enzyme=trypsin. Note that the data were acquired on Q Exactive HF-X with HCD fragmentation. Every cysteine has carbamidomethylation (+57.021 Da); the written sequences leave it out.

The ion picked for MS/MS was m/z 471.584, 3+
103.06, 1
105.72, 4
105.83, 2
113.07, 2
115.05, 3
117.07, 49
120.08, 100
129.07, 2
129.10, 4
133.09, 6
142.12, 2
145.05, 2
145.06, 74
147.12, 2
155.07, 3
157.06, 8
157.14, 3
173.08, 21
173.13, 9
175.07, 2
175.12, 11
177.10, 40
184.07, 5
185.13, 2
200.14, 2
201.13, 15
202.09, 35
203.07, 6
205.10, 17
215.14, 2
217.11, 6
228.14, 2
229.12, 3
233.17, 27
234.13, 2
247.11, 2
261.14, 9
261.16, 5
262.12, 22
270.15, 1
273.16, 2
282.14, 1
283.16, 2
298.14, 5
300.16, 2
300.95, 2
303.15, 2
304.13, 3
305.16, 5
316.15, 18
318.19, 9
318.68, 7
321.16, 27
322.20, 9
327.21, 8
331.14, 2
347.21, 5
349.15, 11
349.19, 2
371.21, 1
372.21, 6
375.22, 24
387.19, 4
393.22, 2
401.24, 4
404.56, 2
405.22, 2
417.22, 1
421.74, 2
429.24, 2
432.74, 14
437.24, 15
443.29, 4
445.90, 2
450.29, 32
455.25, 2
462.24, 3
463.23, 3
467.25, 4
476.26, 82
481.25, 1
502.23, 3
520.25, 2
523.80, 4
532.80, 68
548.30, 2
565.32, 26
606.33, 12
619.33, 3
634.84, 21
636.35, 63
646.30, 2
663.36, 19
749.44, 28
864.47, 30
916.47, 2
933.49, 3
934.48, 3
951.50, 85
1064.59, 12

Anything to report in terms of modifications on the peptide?
No, none.

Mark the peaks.
internal-GG	115.05
a2+	117.07
imm(F)	120.08
b2+	145.06
internal-IA-CO	157.14
internal-IS-CO	173.13
internal-SD-CO	175.07
y1+	175.12
internal-GF-CO	177.10
b3-H2O+	184.07
internal-IA	185.13
internal-IS	201.13
b3+	202.09
internal-SD	203.07
internal-GF	205.10
internal-DI	229.12
internal-FI-CO	233.17
internal-FI	261.16
internal-GGF	262.12
y4++	283.16
internal-ISD-H2O	298.14
internal-DIA	300.16
y2-NH3+	305.16
internal-ISD	316.15
internal-GFI	318.19
y5++	318.68
a4+	321.16
y2+	322.20
b4-H2O+	331.14
b4+	349.15
y6++	375.22
internal-SDIA	387.19
y10+++	404.56
internal-GFIS	405.22
internal-ISDI	429.24
y7++	432.74
y3+	450.29
b5+	462.24
internal-FISD	463.23
y8-H2O++	467.25
y8++	476.26
y9-H2O++	523.80
y9++	532.80
y4+	565.32
y10++	606.33
y5-NH3+	619.33
y11++	634.84
y5+	636.35
y12++	663.36
y6+	749.44
y7+	864.47
y8-H2O+	933.49
y8-NH3+	934.48
y8+	951.50
y9+	1064.59

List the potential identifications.
SGGFISDIADKFR
Certainty: 99%